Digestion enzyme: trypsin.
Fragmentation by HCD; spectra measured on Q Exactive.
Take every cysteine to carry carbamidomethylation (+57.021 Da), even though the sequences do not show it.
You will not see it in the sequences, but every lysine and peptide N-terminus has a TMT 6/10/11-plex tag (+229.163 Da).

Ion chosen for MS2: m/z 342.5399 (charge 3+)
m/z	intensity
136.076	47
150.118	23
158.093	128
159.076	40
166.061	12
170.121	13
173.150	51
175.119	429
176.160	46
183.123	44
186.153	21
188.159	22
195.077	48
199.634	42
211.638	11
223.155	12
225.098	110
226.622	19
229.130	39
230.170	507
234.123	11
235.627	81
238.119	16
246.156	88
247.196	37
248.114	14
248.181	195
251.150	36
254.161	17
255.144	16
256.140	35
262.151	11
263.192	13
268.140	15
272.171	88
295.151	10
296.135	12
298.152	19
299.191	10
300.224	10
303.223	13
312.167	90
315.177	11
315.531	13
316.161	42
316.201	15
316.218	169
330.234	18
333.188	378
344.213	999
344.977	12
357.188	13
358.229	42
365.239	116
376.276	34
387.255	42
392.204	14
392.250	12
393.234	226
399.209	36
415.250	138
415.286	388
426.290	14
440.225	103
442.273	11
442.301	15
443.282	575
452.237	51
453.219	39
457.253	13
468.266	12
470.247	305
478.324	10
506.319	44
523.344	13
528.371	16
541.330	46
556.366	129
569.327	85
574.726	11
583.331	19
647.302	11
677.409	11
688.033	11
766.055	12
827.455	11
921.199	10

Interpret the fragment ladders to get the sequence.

Precursor record: m/z 342.5399 | charge 3+ | neutral mass 1024.598 Da.

From a start of water plus a proton (19.018), the y ions read from the C-terminal end:
y1 175.119: +156.101 = R
y2 246.156: +71.037 = A
y3 333.188: +87.032 = S
y4 470.247: +137.059 = H
y5 583.331: +113.084 = L/I
Intact peptide (MH+) less the final y ion: 442.27 = possibly G + R, or N + V, after taking off the terminal +229.16

With a proton (1.007) as the starting point, the b ladder from the N-terminus reads:
b1 344.213: +343.206 = N with the terminal +229.16
b2 443.282: +99.069 = V
b3 556.366: +113.084 = L/I

Spectrum assigned to NVLHSAR (calc. 1024.598 Da). Telling L from I takes more than these masses.

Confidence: 0.99
Matched peaks: 344.213 b1; 443.282 b2; 230.170 cleaved tag; 175.119 y1; 415.286 a2; 333.188 y3; 470.247 y4; 316.218 a1; 556.366 b3; 158.093 y1-NH3; 225.098 int HS; 246.156 y2; 235.627 y4++; 452.237 y4-H2O; 316.161 y3-NH3; 159.076 int SA; 453.219 y4-NH3; 229.130 y2-NH3; 251.150 int LH; 583.331 y5; 226.622 y4-H2O++; 528.371 a3; 223.155 int LH-CO; 296.135 int HSA; 315.177 y3-H2O